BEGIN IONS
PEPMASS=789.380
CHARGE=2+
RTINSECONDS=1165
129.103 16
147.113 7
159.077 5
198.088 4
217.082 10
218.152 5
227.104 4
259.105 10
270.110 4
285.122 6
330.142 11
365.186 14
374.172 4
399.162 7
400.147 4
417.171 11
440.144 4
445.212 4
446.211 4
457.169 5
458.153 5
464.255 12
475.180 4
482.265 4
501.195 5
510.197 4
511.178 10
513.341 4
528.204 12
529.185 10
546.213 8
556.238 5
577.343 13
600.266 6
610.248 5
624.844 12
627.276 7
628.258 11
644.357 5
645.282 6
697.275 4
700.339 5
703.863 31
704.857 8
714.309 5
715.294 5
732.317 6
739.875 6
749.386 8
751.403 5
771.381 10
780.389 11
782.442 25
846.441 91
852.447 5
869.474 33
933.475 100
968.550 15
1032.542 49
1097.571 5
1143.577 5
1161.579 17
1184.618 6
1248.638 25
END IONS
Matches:
1. ASGNSEVSPGDIVM(ox)AK (0.99)
Modified residues: oxidation on M14
Formula: C64H108N18O26S
Theoretical neutral mass: 1576.7403 Da
Matched intensity: 73%
Bond coverage: 12 of 15
Source protein: 3-isopropylmalate dehydratase large subunit (leuC, Q6LY44)
Organism: Methanococcus maripaludis
Residues whose order the peaks leave open: A1-S2, G3-N4, G10-D11
Annotation: 147.113 [y1+], 218.152 [y2+], 365.186 [y3+], 464.255 [y4+], 577.343 [y5+], 749.386 [y7+], 846.441 [y8+], 933.475 [y9+], 1032.542 [y10+], 1161.579 [y11+], 159.077 [b2+], 330.142 [b4+], 417.171 [b5+], 546.213 [b6+], 645.282 [b7+], 732.317 [b8+], 129.103 [y1-H2O+], 513.341 [y5-CH4SO+], 782.442 [y8-CH4SO+], 869.474 [y9-CH4SO+], 968.550 [y10-CH4SO+], 1143.577 [y11-H2O+], 1184.618 [y12-CH4SO+], 198.088 [b3-H2O+], 399.162 [b5-H2O+], 400.147 [b5-NH3+], 528.204 [b6-H2O+], 529.185 [b6-NH3+], 627.276 [b7-H2O+], 628.258 [b7-NH3+], 714.309 [b8-H2O+], 715.294 [b8-NH3+], 217.082 [int. SE], 259.105 [int. SGN], 270.110 [int. PGD], 482.265 [int. PGDIV]

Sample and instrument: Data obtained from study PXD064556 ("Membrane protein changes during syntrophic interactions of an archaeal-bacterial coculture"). Species listed for the study: Nitratidesulfovibrio vulgaris str. Hildenborough and Methanococcus maripaludis S2. Recorded for this sample: treatment: monoculture; material: whole cells; medium: CCMA medium, anaerobic, 37 °C; time: stationary phase. The sample was digested using trypsin. Peptides were fragmented with HCD and the spectra were recorded on Orbitrap Exploris 480.